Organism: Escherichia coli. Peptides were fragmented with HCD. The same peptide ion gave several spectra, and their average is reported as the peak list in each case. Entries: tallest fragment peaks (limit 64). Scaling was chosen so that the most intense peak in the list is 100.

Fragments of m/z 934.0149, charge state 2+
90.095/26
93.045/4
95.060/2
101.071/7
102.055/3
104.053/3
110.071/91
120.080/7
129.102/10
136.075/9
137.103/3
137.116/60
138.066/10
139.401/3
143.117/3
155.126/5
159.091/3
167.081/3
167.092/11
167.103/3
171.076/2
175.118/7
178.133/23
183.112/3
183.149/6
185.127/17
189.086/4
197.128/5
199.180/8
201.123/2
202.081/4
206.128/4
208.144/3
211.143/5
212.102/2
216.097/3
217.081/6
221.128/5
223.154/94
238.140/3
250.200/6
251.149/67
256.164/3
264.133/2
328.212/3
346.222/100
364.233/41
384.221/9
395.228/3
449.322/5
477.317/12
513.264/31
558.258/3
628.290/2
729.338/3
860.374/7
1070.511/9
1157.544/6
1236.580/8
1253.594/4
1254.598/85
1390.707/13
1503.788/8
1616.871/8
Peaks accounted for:
mz,ion
185.127,y1 +R(+10.01)
256.164,y2 +A
384.221,y3 +Q
513.264,y4 +E
628.290,y5 +D
729.338,y6 +T
860.374,y7 +M
1070.511,y9 +PI
1157.544,y10 +S
1254.598,y11 +P
1390.707,y12 +K(+8.01)
1503.788,y13 +L
1616.871,y14 +L
251.149,b2 +HI
364.233,b3 +L
477.317,b4 +L
1236.580,y11-18
346.222,b3-18
223.154,a2
449.322,a4
183.149,internal-PI-28
189.086,internal-TD-28
211.143,internal-PI
217.081,internal-TD
250.200,internal-LK(+8.01)
395.228,internal-PSPI
558.258,internal-PIMTD
101.071,imm(Q)
102.055,imm(E)
104.053,imm(M)
110.071,imm(H)
Candidate: HILLK(+8.01)PSPIMTDEQAR(+10.01) 99%
Modified residues: a heavy SILAC label on K5 and a heavy SILAC label on R16; Theoretical neutral mass: 1866.0152 Da; Bond coverage: 13 of 15; Source protein: Chaperone SurA (surA, P0ABZ6); Residues whose order the peaks leave open: H1-I2, P8-I9